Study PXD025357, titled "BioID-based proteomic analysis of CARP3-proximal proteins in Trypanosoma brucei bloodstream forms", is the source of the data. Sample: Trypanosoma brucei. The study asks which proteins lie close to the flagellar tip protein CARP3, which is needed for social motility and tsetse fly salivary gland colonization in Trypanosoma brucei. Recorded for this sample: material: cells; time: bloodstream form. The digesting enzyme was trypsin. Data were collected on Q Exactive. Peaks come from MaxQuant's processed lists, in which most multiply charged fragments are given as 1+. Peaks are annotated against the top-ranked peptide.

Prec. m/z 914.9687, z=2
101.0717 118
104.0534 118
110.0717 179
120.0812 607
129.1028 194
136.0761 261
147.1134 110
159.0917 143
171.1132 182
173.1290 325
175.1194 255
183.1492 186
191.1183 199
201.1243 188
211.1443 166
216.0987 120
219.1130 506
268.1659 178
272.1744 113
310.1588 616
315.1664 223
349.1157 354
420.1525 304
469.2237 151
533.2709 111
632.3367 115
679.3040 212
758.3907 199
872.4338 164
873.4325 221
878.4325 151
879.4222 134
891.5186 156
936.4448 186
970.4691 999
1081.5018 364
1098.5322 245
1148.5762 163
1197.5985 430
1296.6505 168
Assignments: 147.11 y1 +K; 758.39 y6; 970.47 y8 +PD; 1098.53 y9 +Q; 1197.60 y10 +V; 1296.65 y11 +V; 219.11 b2 +FA; 533.27 b6; 632.34 b7 +V; 129.10 y1-H2O; 1081.50 y9-NH3; 191.12 a2; 171.11 internal AV; 216.10 internal GSA; 315.17 internal AVGS; 101.07 imm Q; 104.05 imm M; 120.08 imm F
Call: FAVGSAVVQPDMFSVFK
Conf.: high
Modifications: none | Calculated mass: 1827.9229 Da | Error: -0.1 ppm | Bond coverage: 7 of 16 | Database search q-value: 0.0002 | Protein match: Uncharacterized protein (Tb11.01.5240, Q382H0) | Location: 1456-1472 | Observed mass: 1827.923 Da | Residues whose order the peaks leave open: F1-A2, V3-A6, P10-D11, M12-F16